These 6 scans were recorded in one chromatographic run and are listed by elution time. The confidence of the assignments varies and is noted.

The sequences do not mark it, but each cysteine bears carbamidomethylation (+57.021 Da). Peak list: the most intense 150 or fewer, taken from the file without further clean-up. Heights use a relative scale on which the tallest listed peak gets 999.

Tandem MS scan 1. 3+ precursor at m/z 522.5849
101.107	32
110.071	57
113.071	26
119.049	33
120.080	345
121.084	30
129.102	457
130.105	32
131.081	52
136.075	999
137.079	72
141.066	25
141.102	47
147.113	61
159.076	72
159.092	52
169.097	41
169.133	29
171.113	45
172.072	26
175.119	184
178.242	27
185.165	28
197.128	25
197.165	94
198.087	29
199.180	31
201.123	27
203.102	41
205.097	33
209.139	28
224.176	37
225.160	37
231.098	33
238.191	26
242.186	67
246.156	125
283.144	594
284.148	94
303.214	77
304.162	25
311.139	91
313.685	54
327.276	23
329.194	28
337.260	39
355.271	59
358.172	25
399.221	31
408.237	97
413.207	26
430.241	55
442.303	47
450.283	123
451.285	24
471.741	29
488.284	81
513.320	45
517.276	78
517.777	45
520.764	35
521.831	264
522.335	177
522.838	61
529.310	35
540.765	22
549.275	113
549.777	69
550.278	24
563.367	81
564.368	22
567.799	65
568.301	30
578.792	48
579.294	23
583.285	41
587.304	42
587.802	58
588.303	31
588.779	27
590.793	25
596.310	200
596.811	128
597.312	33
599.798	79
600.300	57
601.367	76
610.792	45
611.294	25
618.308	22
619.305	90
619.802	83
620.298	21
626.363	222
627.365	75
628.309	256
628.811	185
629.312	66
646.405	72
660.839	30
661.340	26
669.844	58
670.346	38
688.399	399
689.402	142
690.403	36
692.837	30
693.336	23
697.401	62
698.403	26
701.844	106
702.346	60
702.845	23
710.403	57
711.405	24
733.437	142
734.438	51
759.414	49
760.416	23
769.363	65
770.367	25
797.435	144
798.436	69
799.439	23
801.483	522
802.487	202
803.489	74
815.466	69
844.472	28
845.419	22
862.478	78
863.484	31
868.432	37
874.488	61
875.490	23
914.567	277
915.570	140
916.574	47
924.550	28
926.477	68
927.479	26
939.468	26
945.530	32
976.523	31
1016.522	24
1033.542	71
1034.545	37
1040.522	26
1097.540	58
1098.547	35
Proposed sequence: YFGTGNESM[Oxidation]LFKR
Posterior probability: 0.99
Matched intensity: 49%
Fragment annotation: 101.107 Imm-K, 120.080 Imm-F, 121.084 Imm-F 13C, 136.075 Imm-Y, 137.079 Imm-Y 13C, 175.119 y1, 283.144 a2, 284.148 a2 13C, 303.214 y2, 311.139 b2, 399.221 y6^2, 450.283 y3, 451.285 y3 13C, 517.276 y9-CH4SO^2, 517.777 y9-CH4SO^2 13C, 520.764 y8^2, 540.765 y9-NH3^2, 549.275 y9^2, 549.777 y9^2 13C, 550.278 y9^2 13C2, 563.367 y4, 564.368 y4 13C, 567.799 y10-CH4SO^2, 568.301 y10-CH4SO^2 13C, 590.793 y10-H2O^2, 596.310 y11-CH4SO^2, 596.811 y11-CH4SO^2 13C, 597.312 y11-CH4SO^2 13C2, 599.798 y10^2, 600.300 y10^2 13C, 619.305 y11-H2O^2, 619.802 y11-H2O^2 13C, 620.298 y11-H2O^2 13C2, 628.309 y11^2, 628.811 y11^2 13C, 629.312 y11^2 13C2, 646.405 y5-CH4SO, 669.844 y12-CH4SO^2, 670.346 y12-CH4SO^2 13C, 692.837 y12-H2O^2, 693.336 y12-H2O^2 13C, 701.844 y12^2, 702.346 y12^2 13C, 702.845 y12^2 13C2, 710.403 y5, 711.405 y5 13C, 733.437 y6-CH4SO, 734.438 y6-CH4SO 13C, 797.435 y6, 798.436 y6 13C, 799.439 y6 13C2, 862.478 y7-CH4SO, 863.484 y7-CH4SO 13C, 926.477 y7, 927.479 y7 13C, 976.523 y8-CH4SO, 1033.542 y9-CH4SO, 1034.545 y9-CH4SO 13C, 1040.522 y8, 1097.540 y9, 1098.547 y9 13C
Probably co-isolated: GKGDPAGWVAPVTPGR, charge 3, m/z 522.28; its peaks: 329.194 y3, 358.172 b4, 430.241 y4, 529.310 y5, 583.285 b7, 626.363 y6, 697.401 y7, 769.363 b8, 868.432 b9, 939.468 b10

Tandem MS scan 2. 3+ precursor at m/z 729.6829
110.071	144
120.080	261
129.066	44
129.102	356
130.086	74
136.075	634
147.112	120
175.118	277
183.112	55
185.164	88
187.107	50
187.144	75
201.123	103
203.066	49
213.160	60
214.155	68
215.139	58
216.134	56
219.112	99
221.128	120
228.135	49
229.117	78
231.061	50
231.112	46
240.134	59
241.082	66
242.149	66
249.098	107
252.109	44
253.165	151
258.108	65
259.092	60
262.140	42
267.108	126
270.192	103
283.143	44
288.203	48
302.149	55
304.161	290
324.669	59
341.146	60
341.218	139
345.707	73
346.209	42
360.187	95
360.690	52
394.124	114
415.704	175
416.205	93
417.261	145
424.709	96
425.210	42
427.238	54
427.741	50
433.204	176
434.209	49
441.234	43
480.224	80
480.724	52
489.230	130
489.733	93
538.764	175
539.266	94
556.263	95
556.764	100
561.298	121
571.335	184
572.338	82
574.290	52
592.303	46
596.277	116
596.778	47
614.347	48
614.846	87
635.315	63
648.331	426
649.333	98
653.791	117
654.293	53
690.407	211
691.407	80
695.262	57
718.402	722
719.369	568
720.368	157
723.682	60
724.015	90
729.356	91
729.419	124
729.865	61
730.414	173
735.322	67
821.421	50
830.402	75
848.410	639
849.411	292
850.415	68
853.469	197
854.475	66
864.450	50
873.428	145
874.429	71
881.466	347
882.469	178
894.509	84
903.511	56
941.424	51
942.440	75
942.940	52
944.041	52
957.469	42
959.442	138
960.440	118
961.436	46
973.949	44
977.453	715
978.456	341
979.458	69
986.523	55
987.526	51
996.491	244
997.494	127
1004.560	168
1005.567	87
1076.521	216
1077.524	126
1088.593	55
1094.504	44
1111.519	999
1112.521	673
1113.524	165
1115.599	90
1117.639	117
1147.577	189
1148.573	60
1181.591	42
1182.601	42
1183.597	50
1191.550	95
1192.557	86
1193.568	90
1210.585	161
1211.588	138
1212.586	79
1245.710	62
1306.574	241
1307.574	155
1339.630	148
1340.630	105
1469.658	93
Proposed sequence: IRFPGFYDDVEEASKEER
Posterior probability: 0.99
Matched intensity: 73%
Fragment annotation: 120.080 Imm-F, 136.075 Imm-Y, 175.118 y1, 201.123 int(VE-CO), 203.066 int(DD-CO), 216.134 int(SK), 229.117 int(VE), 231.061 int(DD), 241.082 int(EE-H2O), 253.165 b2-NH3, 259.092 int(EE), 270.192 b2, 302.149 int(FPG), 304.161 y2, 324.669 y5^2, 360.187 y6^2, 360.690 y6^2 13C, 394.124 int(YDD), 415.704 y7-H2O^2, 416.205 y7-H2O^2 13C, 417.261 b3, 424.709 y7^2, 425.210 y7^2 13C, 433.204 y3, 434.209 y3 13C, 441.234 b7^2, 480.224 y8-H2O^2, 480.724 y8-H2O^2 13C, 489.230 y8^2, 489.733 y8^2 13C, 538.764 y9^2, 539.266 y9^2 13C, 556.263 b9^2, 556.764 b9^2 13C, 561.298 y4, 571.335 b5, 572.338 b5 13C, 596.277 y10^2, 596.778 y10^2 13C, 648.331 y5, 649.333 y5 13C, 653.791 y11^2, 654.293 y11^2 13C, 690.407 a6, 691.407 a6 13C, 695.262 int(PGFYDD), 718.402 b6, 719.369 y6, 720.368 y6 13C, 723.682 parent-H2O^3, 724.015 parent-H2O^3 13C, 735.322 y12^2, 830.402 y7-H2O, 848.410 y7, 849.411 y7 13C, 850.415 y7 13C2, 853.469 a7, 854.475 a7 13C, 881.466 b7, 882.469 b7 13C, 942.440 b16^2, 942.940 b16^2 13C, 977.453 y8, 978.456 y8 13C, 979.458 y8 13C2, 996.491 b8, 997.494 b8 13C, 1076.521 y9, 1077.524 y9 13C, 1111.519 b9, 1112.521 b9 13C, 1113.524 b9 13C2, 1191.550 y10, 1192.557 y10 13C, 1193.568 b10-NH3, 1210.585 b10, 1211.588 b10 13C, 1212.586 b10 13C2, 1306.574 y11, 1307.574 y11 13C, 1339.630 b11, 1340.630 b11 13C
Probably co-isolated: IVQITTAIDKLDK, charge 2, m/z 729.43; its peaks: 147.112 y1, 213.160 b2, 262.140 y2, 341.218 b3, 903.511 y8, 1004.560 y9, 1117.639 y10, 1245.710 y11

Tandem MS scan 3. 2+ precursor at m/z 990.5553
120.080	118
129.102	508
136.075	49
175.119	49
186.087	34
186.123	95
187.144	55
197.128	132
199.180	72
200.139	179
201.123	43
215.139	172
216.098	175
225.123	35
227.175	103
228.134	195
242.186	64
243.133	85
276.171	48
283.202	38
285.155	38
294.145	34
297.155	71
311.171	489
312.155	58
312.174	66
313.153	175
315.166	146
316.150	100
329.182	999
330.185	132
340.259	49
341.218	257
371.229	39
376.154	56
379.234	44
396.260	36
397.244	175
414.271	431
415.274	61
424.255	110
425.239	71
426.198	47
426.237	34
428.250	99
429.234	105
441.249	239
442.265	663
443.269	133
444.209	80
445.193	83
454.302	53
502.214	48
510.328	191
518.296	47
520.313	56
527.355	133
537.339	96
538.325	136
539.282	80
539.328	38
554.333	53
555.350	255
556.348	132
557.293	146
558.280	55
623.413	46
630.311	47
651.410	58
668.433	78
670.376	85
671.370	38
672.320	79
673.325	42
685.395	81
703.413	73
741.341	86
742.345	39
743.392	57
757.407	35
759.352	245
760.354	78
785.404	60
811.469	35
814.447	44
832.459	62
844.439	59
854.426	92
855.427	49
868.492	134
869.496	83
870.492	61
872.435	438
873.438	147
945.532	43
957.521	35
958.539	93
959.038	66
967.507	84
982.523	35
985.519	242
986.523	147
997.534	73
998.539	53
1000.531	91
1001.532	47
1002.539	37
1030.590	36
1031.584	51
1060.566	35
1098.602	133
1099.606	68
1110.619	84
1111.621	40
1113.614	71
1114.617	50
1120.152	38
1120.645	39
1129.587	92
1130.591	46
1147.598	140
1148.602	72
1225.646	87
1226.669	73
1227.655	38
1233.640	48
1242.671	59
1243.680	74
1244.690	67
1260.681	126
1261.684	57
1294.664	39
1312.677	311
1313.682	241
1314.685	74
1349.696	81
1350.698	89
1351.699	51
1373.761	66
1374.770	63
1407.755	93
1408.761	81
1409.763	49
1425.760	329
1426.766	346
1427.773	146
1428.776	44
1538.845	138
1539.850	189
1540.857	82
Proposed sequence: LTNLLLSDIEGKEIKFF
Posterior probability: 0.99
Matched intensity: 61%
Fragment annotation: 120.080 Imm-F, 186.123 int(GK), 187.144 a2, 197.128 b2-H2O, 199.180 int(LL-CO), 200.139 int(NL-CO), 201.123 int(LS), 215.139 b2, 216.098 int(TN), 225.123 int(IE-H2O), 227.175 int(LL), 228.134 int(NL), 242.186 int(IK), 243.133 int(IE), 276.171 int(KF), 297.155 int(EGK-H2O), 311.171 b3-H2O, 312.155 b3-NH3, 312.174 b3-H2O 13C, 313.153 y2, 315.166 int(EGK), 316.150 int(LSD), 329.182 b3, 330.185 b3 13C, 340.259 int(LLL), 341.218 int(NLL), 371.229 int(KEI), 414.271 a4, 415.274 a4 13C, 424.255 b4-H2O, 425.239 b4-NH3, 428.250 int(IEGK), 429.234 int(LLSD), 441.249 y3, 442.265 b4, 443.269 b4 13C, 444.209 int(EGKE), 445.193 int(SDIE), 454.302 int(NLLL), 518.296 int(EIKF), 527.355 a5, 537.339 b5-H2O, 538.325 b5-NH3, 539.328 b5-NH3 13C, 554.333 y4, 555.350 b5, 556.348 b5 13C, 651.410 b6-NH3, 668.433 b6, 811.469 y6, 868.492 y7, 869.496 y7 13C, 870.492 y7 13C2, 997.534 y8, 998.539 y8 13C, 1110.619 y9, 1111.621 y9 13C, 1225.646 y10, 1294.664 y11-H2O, 1312.677 y11, 1313.682 y11 13C, 1314.685 y11 13C2, 1407.755 y12-H2O, 1408.761 y12-H2O 13C, 1409.763 y12-H2O 13C2, 1425.760 y12, 1426.766 b13, 1427.773 b13 13C, 1428.776 b13 13C2, 1538.845 y13, 1539.850 b14, 1540.857 b14 13C

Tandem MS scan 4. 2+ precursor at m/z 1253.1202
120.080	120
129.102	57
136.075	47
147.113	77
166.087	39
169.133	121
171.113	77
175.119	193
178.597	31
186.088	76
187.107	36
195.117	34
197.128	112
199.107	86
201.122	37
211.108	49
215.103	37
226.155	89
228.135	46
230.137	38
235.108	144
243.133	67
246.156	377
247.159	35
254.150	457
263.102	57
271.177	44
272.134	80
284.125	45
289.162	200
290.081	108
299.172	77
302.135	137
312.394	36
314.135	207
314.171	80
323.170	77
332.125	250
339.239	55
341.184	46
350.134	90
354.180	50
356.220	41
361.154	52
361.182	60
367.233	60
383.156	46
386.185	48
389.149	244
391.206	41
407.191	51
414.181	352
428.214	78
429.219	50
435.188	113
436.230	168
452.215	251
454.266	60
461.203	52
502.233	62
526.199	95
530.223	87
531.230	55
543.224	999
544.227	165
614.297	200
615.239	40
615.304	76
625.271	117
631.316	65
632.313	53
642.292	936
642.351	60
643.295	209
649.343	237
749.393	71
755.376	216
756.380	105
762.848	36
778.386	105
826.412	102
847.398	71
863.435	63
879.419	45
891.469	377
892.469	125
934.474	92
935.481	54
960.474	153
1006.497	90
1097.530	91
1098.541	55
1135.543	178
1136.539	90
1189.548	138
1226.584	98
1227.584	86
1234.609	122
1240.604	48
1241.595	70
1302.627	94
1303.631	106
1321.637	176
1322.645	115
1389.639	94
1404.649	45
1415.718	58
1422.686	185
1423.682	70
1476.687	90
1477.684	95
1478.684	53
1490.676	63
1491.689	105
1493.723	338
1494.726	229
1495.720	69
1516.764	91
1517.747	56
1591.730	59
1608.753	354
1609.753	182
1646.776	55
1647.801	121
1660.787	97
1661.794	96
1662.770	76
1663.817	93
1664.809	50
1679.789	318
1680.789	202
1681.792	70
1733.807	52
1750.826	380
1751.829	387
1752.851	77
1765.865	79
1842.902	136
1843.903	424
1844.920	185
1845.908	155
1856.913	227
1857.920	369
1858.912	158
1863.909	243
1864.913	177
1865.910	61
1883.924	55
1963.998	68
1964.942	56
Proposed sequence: NALEIEATFTIINDISEVQDNR
Posterior probability: 0.90
Matched intensity: 15%
Fragment annotation: 120.080 Imm-F, 175.119 y1, 186.088 b2, 271.177 a3, 272.134 y2-NH3, 289.162 y2, 299.172 b3, 428.214 b4, 614.297 y5-NH3, 615.304 y5-NH3 13C, 631.316 y5, 847.398 y7, 960.474 y8, 1189.548 y10, 1302.627 y11, 1303.631 y11 13C, 1415.718 y12, 1516.764 y13, 1663.817 y14, 1664.809 y14 13C, 1856.913 b17-H2O, 1857.920 b17-NH3, 1858.912 b17-NH3 13C, 1964.942 y17

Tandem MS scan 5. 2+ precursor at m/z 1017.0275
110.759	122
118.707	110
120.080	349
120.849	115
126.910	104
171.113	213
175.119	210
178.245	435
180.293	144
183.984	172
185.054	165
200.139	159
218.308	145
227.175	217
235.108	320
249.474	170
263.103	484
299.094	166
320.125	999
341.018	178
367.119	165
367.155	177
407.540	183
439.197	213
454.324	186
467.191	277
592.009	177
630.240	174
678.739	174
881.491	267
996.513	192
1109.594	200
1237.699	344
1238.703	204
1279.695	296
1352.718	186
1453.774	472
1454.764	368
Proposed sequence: DFGFITDKIDRELFGLF
Posterior probability: 0.90
Matched intensity: 51%
Fragment annotation: 120.080 Imm-F, 171.113 int(GL), 235.108 a2, 263.103 b2, 320.125 b3, 439.197 a4, 467.191 b4, 881.491 y7, 996.513 y8, 1109.594 y9, 1237.699 y10, 1238.703 y10 13C, 1352.718 y11, 1453.774 y12

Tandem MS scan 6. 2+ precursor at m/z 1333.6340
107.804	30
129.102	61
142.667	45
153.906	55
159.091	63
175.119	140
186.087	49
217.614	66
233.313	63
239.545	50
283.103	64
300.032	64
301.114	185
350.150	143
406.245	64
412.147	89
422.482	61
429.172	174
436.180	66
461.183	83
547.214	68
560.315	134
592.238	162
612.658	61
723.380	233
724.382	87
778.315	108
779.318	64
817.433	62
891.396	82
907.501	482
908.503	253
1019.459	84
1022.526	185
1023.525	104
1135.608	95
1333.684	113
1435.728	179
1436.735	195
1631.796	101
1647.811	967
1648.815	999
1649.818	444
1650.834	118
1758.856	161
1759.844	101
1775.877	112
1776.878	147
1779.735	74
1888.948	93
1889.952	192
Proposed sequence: DGQQYWLQPDNWLDAIYSNALR
Posterior probability: 0.50
Other contenders: DGQQYWLQPDNWIDAIYSNALR (0.50)
Fragment annotation (best match): 159.091 Imm-W, 175.119 y1, 186.087 int(GQ), 283.103 b3-H2O, 301.114 b3, 350.150 int(YW), 412.147 b4-NH3, 429.172 b4, 436.180 int(YSNA), 560.315 y5, 592.238 b5, 723.380 y6, 724.382 y6 13C, 778.315 b6, 779.318 b6 13C, 891.396 b7, 907.501 y8, 908.503 y8 13C, 1019.459 b8, 1022.526 y9, 1023.525 y9 13C, 1135.608 y10, 1435.728 y12, 1436.735 y12 13C, 1647.811 y14, 1648.815 y14 13C, 1649.818 y14 13C2, 1650.834 y14 13C3, 1758.856 y15-NH3, 1775.877 y15, 1776.878 y15 13C, 1888.948 y16, 1889.952 y16 13C

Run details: Taxonomy: Prevotella intermedia ATCC 25611 = DSM 20706. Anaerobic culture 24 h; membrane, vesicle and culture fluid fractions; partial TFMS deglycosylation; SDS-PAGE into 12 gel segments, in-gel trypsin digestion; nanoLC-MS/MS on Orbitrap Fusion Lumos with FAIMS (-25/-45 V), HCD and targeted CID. Conditions of this sample: strain: ATCC 25611; medium: brain-heart infusion and tryptic soy broth with hemin, vitamin K and cysteine; time: 24 h growth. The protein sample was treated with trypsin for digestion. Measured on Orbitrap Fusion Lumos.